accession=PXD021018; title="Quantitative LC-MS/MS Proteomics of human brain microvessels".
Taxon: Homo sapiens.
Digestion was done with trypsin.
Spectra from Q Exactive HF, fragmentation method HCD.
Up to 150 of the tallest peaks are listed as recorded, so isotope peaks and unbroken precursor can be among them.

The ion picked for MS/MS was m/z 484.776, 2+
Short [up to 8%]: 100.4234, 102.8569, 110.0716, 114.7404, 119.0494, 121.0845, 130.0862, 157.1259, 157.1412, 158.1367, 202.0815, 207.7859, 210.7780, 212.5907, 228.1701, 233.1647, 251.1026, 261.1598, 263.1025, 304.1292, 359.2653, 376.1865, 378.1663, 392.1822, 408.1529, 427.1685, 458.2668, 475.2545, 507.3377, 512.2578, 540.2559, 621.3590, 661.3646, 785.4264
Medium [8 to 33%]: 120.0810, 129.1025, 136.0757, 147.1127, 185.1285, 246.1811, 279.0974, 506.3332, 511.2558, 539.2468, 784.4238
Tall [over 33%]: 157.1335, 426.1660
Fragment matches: [(147.1127, "y1"), (246.1811, "y2"), (359.2653, "y3"), (506.3332, "y4"), (621.3590, "y5"), (784.4238, "y6"), (185.1285, "b2"), (129.1025, "y1-H2O"), (130.0862, "y1-NH3"), (228.1701, "y2-H2O"), (157.1335, "a2"), (233.1647, "internal FI-CO"), (251.1026, "internal YD-CO"), (261.1598, "internal FI"), (263.1025, "internal DF"), (279.0974, "internal YD"), (376.1865, "internal DFI"), (392.1822, "internal IYD"), (426.1660, "internal YDF"), (475.2545, "internal DFIV"), (539.2468, "internal IYDF"), (120.0810, "immonium F"), (136.0757, "immonium Y"), (121.0845, "immonium F isotope"), (158.1367, "a2 isotope"), (427.1685, "internal YDF isotope"), (507.3377, "y4 isotope"), (785.4264, "y6 isotope")]
Top hit: AIYDFIVK
P(correct): 99%
Modified residues: none; Calculated mass: 967.5379 Da; Backbone bonds with an ion: 6 of 7; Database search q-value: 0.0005; Source protein: Netrin-4 (NTN4, Q9HB63); Residues: 252-259; Species: Homo sapiens; Stretches of unproven order: A1-I2